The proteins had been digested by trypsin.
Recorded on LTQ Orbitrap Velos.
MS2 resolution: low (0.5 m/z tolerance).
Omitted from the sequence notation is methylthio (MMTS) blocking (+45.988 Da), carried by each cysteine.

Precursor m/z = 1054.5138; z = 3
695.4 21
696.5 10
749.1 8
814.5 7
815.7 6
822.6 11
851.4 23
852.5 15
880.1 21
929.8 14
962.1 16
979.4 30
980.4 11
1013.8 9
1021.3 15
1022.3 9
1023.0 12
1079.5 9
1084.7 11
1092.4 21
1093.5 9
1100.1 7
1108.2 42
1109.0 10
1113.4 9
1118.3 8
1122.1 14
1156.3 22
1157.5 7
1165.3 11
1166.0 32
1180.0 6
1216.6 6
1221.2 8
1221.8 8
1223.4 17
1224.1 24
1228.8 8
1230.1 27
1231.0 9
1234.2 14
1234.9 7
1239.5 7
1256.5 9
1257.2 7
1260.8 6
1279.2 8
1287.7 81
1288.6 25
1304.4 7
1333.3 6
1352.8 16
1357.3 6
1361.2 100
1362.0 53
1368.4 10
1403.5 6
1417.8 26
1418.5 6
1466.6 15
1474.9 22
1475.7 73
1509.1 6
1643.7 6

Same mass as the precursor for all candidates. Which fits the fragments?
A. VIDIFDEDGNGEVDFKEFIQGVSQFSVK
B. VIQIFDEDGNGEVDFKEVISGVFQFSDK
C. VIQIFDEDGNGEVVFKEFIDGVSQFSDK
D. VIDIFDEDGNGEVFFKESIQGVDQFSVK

Best fit: A
A count of matched b and y ions gives 26 for A, 5 for B, 3 for C and 16 for D.

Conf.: 99%
Peak annotations:
  695.4 y6
  851.4 y8
  979.4 y9
  1239.5 y11
  749.1 y13++
  1643.7 y14
  822.6 y14++
  880.1 y15++
  929.8 y16++
  1023.0 y18++
  1079.5 y19++
  1108.2 y20++
  1166.0 y21++
  1230.1 y22++
  1287.7 y23++
  1361.2 y24++
  1417.8 y25++
  1118.3 b10
  1304.4 b12
  1403.5 b13
  962.1 b17++
  1234.2 b22++
  1221.2 y22-H2O++
  1092.4 y10 or b19++
  696.5 y6 M+1
  852.5 y8 M+1
  980.4 y9 M+1